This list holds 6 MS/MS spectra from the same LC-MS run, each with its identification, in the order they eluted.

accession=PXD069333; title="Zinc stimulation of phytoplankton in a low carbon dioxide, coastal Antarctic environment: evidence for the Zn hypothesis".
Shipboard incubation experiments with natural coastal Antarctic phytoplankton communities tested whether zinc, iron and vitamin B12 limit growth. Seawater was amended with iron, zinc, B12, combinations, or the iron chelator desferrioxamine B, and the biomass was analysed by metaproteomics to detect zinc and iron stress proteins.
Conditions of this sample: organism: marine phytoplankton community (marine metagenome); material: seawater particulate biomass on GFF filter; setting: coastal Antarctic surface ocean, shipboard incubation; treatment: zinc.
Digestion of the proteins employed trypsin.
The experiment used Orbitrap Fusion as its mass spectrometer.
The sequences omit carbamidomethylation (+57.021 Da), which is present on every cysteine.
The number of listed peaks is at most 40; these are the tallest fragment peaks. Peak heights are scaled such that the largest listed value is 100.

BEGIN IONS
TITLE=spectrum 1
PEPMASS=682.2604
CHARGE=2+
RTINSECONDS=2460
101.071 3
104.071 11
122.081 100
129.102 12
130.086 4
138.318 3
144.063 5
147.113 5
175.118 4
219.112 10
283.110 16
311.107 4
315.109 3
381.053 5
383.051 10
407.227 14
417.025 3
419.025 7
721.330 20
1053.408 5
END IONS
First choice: M(+15.99)YDGCPGCPYK
Est. probability: 90%
PTMs: oxidation on M1 | Precursor error: +1.4 ppm
Fragment assignments:
m/z 129.102: y_1-H2O
m/z 130.086: y_1-NH3
m/z 147.113: y_1
m/z 283.110: a_2
m/z 311.107: b_2
m/z 315.109: int. GCP
m/z 407.227: y_3
m/z 721.330: y_6
m/z 1053.408: y_9

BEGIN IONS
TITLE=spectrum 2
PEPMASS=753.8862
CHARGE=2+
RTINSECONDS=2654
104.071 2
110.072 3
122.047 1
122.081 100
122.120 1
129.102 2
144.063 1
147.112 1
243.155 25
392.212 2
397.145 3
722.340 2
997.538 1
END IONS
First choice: DSHGIAQVAHVTGSK
Est. probability: 90%
PTMs: none | Precursor error: -0.5 ppm
Fragment assignments:
m/z 110.072: Imm-H
m/z 129.102: y_1-H2O
m/z 147.112: y_1
m/z 392.212: y_4
m/z 397.145: b_4
m/z 997.538: y_10

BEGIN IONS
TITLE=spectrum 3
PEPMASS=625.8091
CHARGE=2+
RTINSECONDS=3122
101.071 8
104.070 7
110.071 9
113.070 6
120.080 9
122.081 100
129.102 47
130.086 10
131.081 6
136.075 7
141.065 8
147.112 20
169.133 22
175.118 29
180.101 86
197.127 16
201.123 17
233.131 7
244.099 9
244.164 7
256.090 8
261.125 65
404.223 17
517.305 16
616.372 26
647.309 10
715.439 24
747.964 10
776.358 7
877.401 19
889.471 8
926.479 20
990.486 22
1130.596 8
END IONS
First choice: IM(+15.99)LTEAAM(+15.99)NPK
Est. probability: 99%
PTMs: oxidation on M2 and oxidation on M8 | Precursor error: -0.8 ppm
Fragment assignments:
m/z 129.102: y_1-H2O
m/z 130.086: y_1-NH3
m/z 147.112: y_1
m/z 197.127: b_2-CH4SO
m/z 233.131: a_2
m/z 244.164: y_2
m/z 261.125: b_2
m/z 647.309: y_6
m/z 776.358: y_7
m/z 877.401: y_8
m/z 990.486: y_9

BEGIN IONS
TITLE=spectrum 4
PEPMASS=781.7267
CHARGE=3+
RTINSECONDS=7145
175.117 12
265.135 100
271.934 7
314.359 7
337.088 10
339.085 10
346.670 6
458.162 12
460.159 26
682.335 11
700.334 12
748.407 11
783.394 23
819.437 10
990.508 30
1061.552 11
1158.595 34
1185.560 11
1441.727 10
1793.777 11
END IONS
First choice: VSGAFHTPLM(+15.99)QPAGNAFNAQLR
Est. probability: 90%
PTMs: oxidation on M10 | Precursor error: -0.3 ppm
Fragment assignments:
m/z 175.117: y_1
m/z 682.335: b_7-H2O
m/z 700.334: b_7
m/z 748.407: y_6
m/z 819.437: y_7
m/z 990.508: y_9
m/z 1061.552: y_10
m/z 1158.595: y_11
m/z 1185.560: b_11

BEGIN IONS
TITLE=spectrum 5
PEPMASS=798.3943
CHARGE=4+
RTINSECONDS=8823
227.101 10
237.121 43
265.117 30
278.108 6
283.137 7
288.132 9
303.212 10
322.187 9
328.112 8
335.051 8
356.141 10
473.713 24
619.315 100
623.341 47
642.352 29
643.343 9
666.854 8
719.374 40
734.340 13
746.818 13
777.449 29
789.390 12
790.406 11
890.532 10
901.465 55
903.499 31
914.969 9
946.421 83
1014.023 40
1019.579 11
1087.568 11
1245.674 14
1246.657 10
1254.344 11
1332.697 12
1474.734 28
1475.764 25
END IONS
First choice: AETALRPGYKPGQIGFDPAGFAPDDPAEFR
Est. probability: 90%
PTMs: none | Precursor error: -1.2 ppm
Fragment assignments:
m/z 283.137: int. PGQ
m/z 322.187: y_2
m/z 328.112: int. PDD
m/z 473.713: y_8++
m/z 619.315: y_5
m/z 642.352: b_6
m/z 734.340: y_6
m/z 901.465: b_17++
m/z 946.421: y_8
m/z 1014.023: b_20++
m/z 1087.568: b_10

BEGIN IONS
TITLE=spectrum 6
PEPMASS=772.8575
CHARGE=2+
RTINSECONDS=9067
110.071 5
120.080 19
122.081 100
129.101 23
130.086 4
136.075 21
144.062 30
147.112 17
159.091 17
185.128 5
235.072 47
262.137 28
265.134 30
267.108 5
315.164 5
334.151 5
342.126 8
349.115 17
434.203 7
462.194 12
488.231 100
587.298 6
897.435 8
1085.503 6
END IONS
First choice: M(+15.99)SNIWFYVPEDK
Est. probability: 99%
PTMs: oxidation on M1 | Precursor error: -0.8 ppm
Fragment assignments:
m/z 120.080: Imm-F
m/z 129.101: y_1-H2O
m/z 130.086: y_1-NH3
m/z 136.075: Imm-Y
m/z 147.112: y_1
m/z 159.091: Imm-W
m/z 235.072: b_2
m/z 262.137: y_2
m/z 315.164: int. SNI
m/z 334.151: int. WF
m/z 342.126: int. PED
m/z 349.115: b_3
m/z 434.203: a_4
m/z 462.194: b_4
m/z 488.231: y_4
m/z 587.298: y_5
m/z 897.435: y_7